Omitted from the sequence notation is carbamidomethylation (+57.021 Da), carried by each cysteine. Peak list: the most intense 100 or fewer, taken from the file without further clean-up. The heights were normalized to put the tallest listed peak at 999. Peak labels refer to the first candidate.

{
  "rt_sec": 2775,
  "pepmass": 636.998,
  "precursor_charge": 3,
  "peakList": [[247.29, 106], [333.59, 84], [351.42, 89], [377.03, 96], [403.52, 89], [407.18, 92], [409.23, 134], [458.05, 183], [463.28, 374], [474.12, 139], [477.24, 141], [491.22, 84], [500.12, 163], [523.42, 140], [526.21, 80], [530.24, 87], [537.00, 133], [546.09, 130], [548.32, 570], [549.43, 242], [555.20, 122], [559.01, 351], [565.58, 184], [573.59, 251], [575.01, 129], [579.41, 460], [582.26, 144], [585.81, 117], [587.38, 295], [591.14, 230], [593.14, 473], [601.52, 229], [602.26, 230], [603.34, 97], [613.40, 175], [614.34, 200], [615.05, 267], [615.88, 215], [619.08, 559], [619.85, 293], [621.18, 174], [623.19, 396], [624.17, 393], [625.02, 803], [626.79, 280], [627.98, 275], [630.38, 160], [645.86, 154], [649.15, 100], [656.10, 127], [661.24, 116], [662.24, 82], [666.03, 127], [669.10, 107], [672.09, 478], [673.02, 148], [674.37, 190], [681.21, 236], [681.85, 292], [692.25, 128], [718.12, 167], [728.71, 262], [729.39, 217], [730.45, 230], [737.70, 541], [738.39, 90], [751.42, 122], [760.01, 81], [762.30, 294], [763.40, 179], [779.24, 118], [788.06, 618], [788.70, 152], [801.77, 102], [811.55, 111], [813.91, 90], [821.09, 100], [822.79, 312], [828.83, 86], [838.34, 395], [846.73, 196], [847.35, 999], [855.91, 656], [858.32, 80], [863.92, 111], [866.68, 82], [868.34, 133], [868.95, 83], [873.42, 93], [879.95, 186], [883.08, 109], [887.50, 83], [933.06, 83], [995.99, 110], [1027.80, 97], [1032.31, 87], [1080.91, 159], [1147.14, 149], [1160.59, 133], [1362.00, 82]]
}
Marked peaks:
y(2) +NN	247.29
y(5) +LTS	548.32
y(6) +L	661.24
y(7) +T	762.30
b(6)	587.38
b(12)²⁺	625.02
b(14)²⁺ +LL	737.70
b(15)²⁺ +T	788.70
y(8)-NH3	873.42
y(5) isotope	549.43
y(7) isotope	763.40
Top hit: VVPGM(ox)SLTAFQTLLTSNN
Match confidence: probable, 85%
Not ruled out: none close
Molecular formula: C83H137N21O28S
Theoretical neutral mass: 1907.9663 Da
Share of listed intensity explained: 16%
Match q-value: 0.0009
Protein: Prophage P2a protein 59 extracellular polysaccharide deacetylase, lipid-anchored (lp_2397, F9UQT8)
Position in protein: 266-283
Organism: Lactiplantibacillus plantarum
Neutral mass: 1907.972 Da

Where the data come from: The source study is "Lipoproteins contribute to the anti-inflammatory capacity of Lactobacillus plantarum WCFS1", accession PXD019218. The sample under study is from Lactiplantibacillus plantarum WCFS1. Culture supernatant proteins TCA-precipitated, SDS-PAGE, five gel slices per sample, in-gel trypsin digestion, C18 cleanup, nanoLC (EASY-nLC) on LTQ Orbitrap XL, label-free quantitation. Sample conditions: strain: WCFS1; material: culture supernatant proteins; medium: chemically defined medium; extract: TCA precipitation, SDS-PAGE gel slices; genotype: lgt deletion mutant; fraction: gel slice 5. Proteins were proteolysed with trypsin. Fragmentation: CID. Fragment masses are of low resolution, good to about 0.5 m/z.